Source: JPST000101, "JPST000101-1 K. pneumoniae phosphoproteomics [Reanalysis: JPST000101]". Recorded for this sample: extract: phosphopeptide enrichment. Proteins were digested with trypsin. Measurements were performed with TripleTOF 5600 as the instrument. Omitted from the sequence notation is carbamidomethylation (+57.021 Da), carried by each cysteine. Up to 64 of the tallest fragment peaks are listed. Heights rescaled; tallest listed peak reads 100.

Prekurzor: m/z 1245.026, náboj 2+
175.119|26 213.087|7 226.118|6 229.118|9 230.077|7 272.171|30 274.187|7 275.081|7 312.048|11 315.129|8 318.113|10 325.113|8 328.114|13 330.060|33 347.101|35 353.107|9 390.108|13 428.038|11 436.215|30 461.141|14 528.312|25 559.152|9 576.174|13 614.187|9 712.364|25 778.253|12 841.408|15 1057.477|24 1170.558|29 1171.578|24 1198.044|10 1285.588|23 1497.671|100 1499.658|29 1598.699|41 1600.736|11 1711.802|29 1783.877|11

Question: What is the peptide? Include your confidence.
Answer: DNCADMALTPDDISEEYISSSR
ID confidence: 99%
Competing matches: -

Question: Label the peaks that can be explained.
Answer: y(13) = 1497.671, y(14) = 1598.699, internal CAD = 347.101, y(4) = 436.215, y(15) = 1711.802, y(10) = 1170.558, y(1) = 175.119, y(6) = 712.364, y(9) = 1057.477, y(11) = 1285.588, y(7) = 841.408, b(4) = 461.141, internal PDD = 328.114, b(3) = 390.108, b(5) = 576.174, b(7) = 778.253, internal ADM = 318.113, b(5)-NH3 = 559.152, internal DI = 229.118, internal NC = 275.081, b(2) = 230.077, internal PD = 213.087

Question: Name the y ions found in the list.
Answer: y1, y4, y6, y7, y9, y10, y11, y13, y14 and y15.

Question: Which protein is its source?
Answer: 5-keto-2-deoxygluconokinase (iolC_3, A0A332J2U2), residues 114 to 135 (other genes whose proteins hold it: 1).

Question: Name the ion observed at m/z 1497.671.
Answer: Peak at m/z 1497.671, assigned y(13): the last 13 residues (PDDISEEYISSSR), charge 1+.